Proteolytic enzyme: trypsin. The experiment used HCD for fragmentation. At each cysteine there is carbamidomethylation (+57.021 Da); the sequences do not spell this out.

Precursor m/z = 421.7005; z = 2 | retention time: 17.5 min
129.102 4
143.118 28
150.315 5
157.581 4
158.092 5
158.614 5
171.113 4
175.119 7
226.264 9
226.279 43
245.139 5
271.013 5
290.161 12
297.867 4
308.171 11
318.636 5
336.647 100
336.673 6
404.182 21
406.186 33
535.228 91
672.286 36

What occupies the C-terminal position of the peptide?
R, that is, arginine.

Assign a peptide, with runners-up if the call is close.
GLHEACR
Confidence: almost certain

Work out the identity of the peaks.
[(175.12, "y1 +R"), (406.19, "y3 +AC"), (535.23, "y4 +E"), (672.29, "y5 +H"), (336.65, "y5 2+"), (171.11, "b2 +GL"), (308.17, "b3 +H"), (158.09, "y1-NH3"), (290.16, "b3-H2O"), (143.12, "a2")]

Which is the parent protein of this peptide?
40S ribosomal protein S12 (CHLRE_04g214503v5, A8J9T0, Chlamydomonas reinhardtii), residues 43 to 49.

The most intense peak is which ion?
The ion observed at m/z 336.647 is y5 2+. It represents the last 5 residues (HEACR), charge 2+.

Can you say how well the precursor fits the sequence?
Compared with the calculated m/z (421.7005), the error amounts to 0.0 ppm.

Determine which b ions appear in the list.
b2 and b3.